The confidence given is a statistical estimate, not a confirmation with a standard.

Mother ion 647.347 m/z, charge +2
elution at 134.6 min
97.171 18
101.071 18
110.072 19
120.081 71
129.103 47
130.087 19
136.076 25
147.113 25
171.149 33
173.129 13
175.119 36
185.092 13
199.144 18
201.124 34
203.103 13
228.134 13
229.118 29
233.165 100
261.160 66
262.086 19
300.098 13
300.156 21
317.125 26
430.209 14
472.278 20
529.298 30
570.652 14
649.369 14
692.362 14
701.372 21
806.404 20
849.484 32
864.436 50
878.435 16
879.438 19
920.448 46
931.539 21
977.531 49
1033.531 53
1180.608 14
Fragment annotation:
y1 +K 147.11
y4 +PLD 472.28
y5 +G 529.30
y6 +Y 692.36
y7 +N 806.40
y8 +N 920.45
y9 +I 1033.53
y10 +F 1180.61
b2 +IF 261.16
y1-H2O 129.10
y1-NH3 130.09
a2 233.17
internal LD-CO 201.12
internal IN 228.13
internal LD 229.12
imm F 120.08
imm Y 136.08
Proposed peptide: IFINNYGPLDK [99%]
Calculated mass: 1292.6765 Da
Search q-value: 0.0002
Source protein: Probable Ufm1-specific protease 2 (Ufsp2, Q9VUR0)
Protein's organism: Drosophila melanogaster
Residues whose order the peaks leave open: P8-D10

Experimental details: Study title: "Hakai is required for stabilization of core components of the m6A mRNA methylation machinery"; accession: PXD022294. organism=Drosophila melanogaster. Recorded for this sample: strain: S2R+; material: cells; genotype: control knockdown (lacZ dsRNA). Digestion protease: trypsin. Instrument: Q Exactive Plus, HCD.